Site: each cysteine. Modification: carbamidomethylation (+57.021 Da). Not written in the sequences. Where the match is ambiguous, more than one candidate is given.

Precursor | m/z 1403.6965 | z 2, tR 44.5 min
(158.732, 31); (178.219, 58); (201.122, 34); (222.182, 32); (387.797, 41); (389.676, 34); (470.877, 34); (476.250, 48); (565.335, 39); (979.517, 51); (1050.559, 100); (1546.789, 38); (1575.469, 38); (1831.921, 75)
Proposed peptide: LSQFVTGENPEAQQNIANATQSFIAK (toss-up, 60%); or something unlisted (toss-up, 40%)
Measured neutral mass: 2805.378 Da
Assigned peaks:
(158.732, 31) "none"; (178.219, 58) "none"; (201.122, 34) "b2"; (222.182, 32) "none"; (387.797, 41) "none"; (389.676, 34) "none"; (470.877, 34) "none"; (476.250, 48) "b4"; (565.335, 39) "y5"; (979.517, 51) "y9"; (1050.559, 100) "y10"; (1546.789, 38) "none"; (1575.469, 38) "none"; (1831.921, 75) "none"

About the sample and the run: Sample: Flavobacterium johnsoniae UW101. Conditions of this sample: strain: UW101; extract: SDS-PAGE gel bands, trypsin digest. Protease: trypsin. Instrument | Orbitrap Fusion Lumos.